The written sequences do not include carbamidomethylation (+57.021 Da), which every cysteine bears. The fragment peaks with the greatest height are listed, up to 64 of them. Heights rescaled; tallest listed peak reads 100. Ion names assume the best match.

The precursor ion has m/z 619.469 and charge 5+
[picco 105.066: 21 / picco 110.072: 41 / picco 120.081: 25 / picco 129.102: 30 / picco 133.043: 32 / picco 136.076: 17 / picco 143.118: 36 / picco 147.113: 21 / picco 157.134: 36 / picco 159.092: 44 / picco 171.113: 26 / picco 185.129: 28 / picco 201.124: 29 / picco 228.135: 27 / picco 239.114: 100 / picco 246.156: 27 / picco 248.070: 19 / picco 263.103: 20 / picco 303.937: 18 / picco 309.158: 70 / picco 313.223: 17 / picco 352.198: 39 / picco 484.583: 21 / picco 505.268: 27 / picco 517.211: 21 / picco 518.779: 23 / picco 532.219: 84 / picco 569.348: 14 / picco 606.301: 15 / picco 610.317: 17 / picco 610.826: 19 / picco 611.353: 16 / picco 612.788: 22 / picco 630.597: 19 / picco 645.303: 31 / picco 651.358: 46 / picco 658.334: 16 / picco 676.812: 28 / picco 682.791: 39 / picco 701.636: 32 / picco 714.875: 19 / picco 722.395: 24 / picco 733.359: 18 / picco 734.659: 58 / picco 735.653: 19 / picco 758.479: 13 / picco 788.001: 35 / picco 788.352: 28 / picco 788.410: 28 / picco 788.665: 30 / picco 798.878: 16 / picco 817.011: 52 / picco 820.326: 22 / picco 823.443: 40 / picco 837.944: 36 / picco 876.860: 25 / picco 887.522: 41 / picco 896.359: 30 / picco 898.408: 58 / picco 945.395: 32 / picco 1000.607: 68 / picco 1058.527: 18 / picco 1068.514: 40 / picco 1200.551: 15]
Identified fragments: 110.072 immonium H, 120.081 immonium F, 133.043 a1, 246.156 y2, 248.070 a2, 517.211 y8++, 532.219 b5, 630.597 y15+++, 645.303 b6, 682.791 y11++, 701.636 y17+++, 734.659 y18+++, 788.001 y19+++, 817.011 y20+++, 820.326 y13++, 876.860 y14++, 896.359 y7, 945.395 y15++
Interpretation: CDKGAISCVNVHICDSPFHCTMEEAR [good, 90%]
PTMs: only the fixed ones
Formula: C125H197N39O43S5
Intensity explained: 32%
Measured neutral mass: 3092.309 Da
Residues whose order the peaks leave open: C1-A5, N10-V11, C14-D15, S16-F18, C20-E24, A25-R26
Probable co-eluting peptide: THIETVINALK [z=2] - 147.113 y1, 239.114 b2, 352.198 b3, 758.479 y7, 887.522 y8, 1000.607 y9

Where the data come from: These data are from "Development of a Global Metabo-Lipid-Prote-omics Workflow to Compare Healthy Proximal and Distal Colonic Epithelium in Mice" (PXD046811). The sample originates from Mus musculus. Sample conditions: genotype: wild type; health: healthy. Proteins were cut into peptides with trypsin. For these measurements the instrument was Q Exactive HF-X and fragmentation was done by HCD.